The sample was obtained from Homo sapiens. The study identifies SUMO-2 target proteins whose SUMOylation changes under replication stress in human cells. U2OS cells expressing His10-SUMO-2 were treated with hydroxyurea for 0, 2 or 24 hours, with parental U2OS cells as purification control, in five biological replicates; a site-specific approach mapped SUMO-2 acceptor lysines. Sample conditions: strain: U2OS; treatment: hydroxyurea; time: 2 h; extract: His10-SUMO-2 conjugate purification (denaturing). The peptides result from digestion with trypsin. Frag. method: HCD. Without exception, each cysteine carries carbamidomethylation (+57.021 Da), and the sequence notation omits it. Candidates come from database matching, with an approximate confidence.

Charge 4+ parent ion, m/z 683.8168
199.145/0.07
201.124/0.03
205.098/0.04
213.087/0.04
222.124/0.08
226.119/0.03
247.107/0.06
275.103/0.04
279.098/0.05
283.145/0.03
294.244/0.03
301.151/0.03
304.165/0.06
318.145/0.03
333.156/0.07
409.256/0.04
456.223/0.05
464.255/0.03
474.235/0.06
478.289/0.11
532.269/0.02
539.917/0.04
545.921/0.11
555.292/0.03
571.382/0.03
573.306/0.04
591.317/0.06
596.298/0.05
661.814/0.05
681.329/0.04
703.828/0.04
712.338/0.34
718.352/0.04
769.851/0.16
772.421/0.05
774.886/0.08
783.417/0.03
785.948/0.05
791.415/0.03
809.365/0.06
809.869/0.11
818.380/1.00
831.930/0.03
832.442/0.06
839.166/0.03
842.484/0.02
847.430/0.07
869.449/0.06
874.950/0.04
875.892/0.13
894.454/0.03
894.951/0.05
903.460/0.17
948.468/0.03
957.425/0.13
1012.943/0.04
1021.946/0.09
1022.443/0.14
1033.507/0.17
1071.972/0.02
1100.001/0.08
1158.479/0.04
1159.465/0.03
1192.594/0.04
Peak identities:
mz,ion
478.289,y3 +RFR
532.269,y7++
596.298,y8++ +Q
661.814,y9++ +M
712.338,y10++ +T
769.851,y11++ +D
818.380,y12++ +P
545.921,y12+++
875.892,y13++ +D
957.425,y14++ +Y
1021.946,y15++ +E
199.145,b2 +VV
591.317,b6
703.828,y10-NH3++
809.869,y12-NH3++
1012.943,y15-H2O++
573.306,b6-H2O
205.098,int(FG)
213.087,int(DP)
279.098,int(YD)
304.165,int(FGV)
1022.443,y15++ iso1
Leading candidate: VVSTFGVEYDPDTMQFHWDRFR
Chance of being right: 90%
Modified residues: none
Calculated monoisotopic mass: 2731.2489 Da
Precursor error: -4.0 ppm
Matched intensity: 58%
Species: Homo sapiens
Precursor neutral mass: 2731.238 Da
Order not fixed by the main ion series: S3-G6, F16-D19, R20-R22